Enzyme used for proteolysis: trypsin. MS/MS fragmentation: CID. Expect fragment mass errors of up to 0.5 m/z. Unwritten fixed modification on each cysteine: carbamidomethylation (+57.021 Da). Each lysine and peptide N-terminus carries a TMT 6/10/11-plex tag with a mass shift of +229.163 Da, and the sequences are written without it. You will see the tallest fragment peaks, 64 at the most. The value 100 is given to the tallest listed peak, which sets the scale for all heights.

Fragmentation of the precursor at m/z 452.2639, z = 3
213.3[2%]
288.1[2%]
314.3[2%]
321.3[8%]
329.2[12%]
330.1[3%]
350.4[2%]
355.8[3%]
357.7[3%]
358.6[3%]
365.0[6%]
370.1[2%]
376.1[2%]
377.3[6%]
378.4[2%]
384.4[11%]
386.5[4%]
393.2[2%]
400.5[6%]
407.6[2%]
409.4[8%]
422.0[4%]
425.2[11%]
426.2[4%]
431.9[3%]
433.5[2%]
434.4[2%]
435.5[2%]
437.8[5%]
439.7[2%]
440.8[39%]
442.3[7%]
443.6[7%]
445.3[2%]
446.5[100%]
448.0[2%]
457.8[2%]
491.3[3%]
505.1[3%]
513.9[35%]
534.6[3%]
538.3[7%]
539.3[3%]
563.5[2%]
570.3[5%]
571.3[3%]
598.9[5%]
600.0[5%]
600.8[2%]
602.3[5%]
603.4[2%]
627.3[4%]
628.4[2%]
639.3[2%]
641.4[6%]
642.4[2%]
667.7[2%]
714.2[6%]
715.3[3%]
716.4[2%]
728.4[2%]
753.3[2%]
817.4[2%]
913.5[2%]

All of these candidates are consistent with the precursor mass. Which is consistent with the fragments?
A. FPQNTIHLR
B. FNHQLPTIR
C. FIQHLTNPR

Option A.

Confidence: 99%
Marked peaks: 288.1 is y2, 425.2 is y3, 538.3 is y4, 639.3 is y5, 753.3 is y6, 440.8 is y7++, 602.3 is b3, 817.4 is b5, 321.3 is y8-NH3+++ or y8-H2O+++, 446.5 is precursor-H2O+++, 426.2 is y3 13C, 539.3 is y4 13C, 603.4 is b3 13C